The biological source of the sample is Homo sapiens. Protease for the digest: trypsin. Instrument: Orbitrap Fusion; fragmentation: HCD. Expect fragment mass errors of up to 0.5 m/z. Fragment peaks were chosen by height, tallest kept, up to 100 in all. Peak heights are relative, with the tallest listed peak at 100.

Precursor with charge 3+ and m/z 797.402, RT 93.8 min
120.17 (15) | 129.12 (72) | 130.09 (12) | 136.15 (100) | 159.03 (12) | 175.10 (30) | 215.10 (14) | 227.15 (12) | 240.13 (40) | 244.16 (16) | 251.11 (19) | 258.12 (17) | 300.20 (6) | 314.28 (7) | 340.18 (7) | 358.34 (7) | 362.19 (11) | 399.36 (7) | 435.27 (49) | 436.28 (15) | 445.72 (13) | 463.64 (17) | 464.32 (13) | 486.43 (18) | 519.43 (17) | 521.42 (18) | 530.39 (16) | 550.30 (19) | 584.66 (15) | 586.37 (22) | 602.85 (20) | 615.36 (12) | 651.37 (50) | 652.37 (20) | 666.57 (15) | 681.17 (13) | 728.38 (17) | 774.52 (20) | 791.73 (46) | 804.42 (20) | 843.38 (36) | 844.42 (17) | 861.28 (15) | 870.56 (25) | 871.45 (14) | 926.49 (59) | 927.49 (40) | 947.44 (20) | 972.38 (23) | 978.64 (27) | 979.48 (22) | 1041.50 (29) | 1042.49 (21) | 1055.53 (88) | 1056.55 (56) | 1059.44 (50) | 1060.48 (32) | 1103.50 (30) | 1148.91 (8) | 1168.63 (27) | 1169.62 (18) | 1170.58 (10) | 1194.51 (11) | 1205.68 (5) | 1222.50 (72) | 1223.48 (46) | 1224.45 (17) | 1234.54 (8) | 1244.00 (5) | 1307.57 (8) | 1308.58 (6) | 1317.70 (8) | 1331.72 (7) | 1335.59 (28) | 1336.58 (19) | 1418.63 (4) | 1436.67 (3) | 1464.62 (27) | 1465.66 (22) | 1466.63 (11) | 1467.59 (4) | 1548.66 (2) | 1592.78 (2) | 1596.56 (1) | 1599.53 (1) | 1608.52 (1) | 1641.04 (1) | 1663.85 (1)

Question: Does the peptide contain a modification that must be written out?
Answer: No, there is none to report.

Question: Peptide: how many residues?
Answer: Number of residues: 19.

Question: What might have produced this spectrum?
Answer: {"SRLEELDESYIEKFTDFLR": "near certain, 99%"}

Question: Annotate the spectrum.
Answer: immonium F at 120.17; immonium Y at 136.15; y1 at 175.10; b2-NH3 at 227.15; b2 at 244.16; b3-NH3 at 340.18; y3 at 435.27; y3 M+1 at 436.28; y7²⁺ at 463.64; b9-H2O²⁺ at 521.42; b9²⁺ at 530.39; y4 at 550.30; y9²⁺ at 584.66; b10-H2O²⁺ at 602.85; b5 at 615.36; y5 at 651.37; y5 M+1 at 652.37; y10²⁺ at 666.57; b6 at 728.38; y12²⁺ at 774.52; parent-H2O³⁺ at 791.73; b7 at 843.38; b7 M+1 at 844.42; b14²⁺ at 870.56; y7 at 926.49; y7 M+1 at 927.49; b8 at 972.38; b16²⁺ at 978.64; b9-H2O at 1041.50; b9-H2O M+1 at 1042.49; y8 at 1055.53; y8 M+1 at 1056.55; b9 at 1059.44; b9 M+1 at 1060.48; y9 at 1168.63; y9 M+1 at 1169.62; b10 at 1222.50; b10 M+1 at 1223.48; a11 at 1307.57; b11-H2O at 1317.70; y10 at 1331.72; b11 at 1335.59; b11 M+1 at 1336.58; y11 at 1418.63; a12 at 1436.67; b12 at 1464.62; b12 M+1 at 1465.66; b13 at 1592.78

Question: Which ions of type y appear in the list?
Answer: y1, y3, y4, y5, y7, y8, y9, y10, y11 and y12.